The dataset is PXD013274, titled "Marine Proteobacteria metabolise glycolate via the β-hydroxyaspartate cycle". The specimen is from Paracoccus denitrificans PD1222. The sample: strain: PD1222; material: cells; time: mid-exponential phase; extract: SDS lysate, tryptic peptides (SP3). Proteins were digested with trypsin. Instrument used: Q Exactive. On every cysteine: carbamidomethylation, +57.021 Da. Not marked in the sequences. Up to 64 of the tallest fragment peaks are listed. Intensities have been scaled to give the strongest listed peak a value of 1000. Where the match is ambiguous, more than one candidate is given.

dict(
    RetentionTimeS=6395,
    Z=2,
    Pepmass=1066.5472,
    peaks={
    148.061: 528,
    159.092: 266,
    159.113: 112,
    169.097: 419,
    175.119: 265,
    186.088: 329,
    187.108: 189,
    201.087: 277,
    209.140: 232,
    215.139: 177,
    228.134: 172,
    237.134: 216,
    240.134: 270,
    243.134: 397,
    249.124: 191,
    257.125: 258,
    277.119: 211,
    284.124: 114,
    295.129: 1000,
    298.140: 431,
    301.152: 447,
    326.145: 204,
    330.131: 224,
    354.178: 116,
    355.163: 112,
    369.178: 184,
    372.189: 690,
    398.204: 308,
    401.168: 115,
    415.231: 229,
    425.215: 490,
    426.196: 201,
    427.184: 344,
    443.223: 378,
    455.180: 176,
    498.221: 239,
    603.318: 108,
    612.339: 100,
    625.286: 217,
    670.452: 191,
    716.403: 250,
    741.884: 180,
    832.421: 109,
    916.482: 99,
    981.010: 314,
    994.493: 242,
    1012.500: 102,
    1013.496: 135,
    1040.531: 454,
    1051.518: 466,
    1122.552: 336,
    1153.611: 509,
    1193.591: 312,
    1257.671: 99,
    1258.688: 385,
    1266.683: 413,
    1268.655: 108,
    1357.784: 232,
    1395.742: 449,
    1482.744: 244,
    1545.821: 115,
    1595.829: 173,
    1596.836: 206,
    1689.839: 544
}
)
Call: SVNAAPGESLKVDDVIIEFE - 99%
Modifications: none
Chemical formula: C94H150N22O34
Monoisotopic mass: 2131.0685 Da
Bond coverage: 10 of 19
Source protein: propionyl-CoA carboxylase (Pden_3684, A1B8A7)
Protein's organism: Paracoccus denitrificans
Measured neutral mass: 2131.080 Da
What each peak is: y1 (148.061); a2 (159.113); b2-18 (169.097); b2 (187.108); int. AAP (240.134); int. NAA (257.125); y2-18 (277.119); b3-17 (284.124); y2 (295.129); b3 (301.152); int. VDD (330.131); b4-18 (354.178); b4-17 (355.163); b4 (372.189); a5 (415.231); b5-18 (425.215); b5-17 (426.196); b5 (443.223); int. PGESLK (612.339); b15(2+) (741.884); y17(2+) (916.482); b12 (1153.611); b13 (1268.655); b15 (1482.744); b16 (1595.829); b16 13C (1596.836); y15 (1689.839)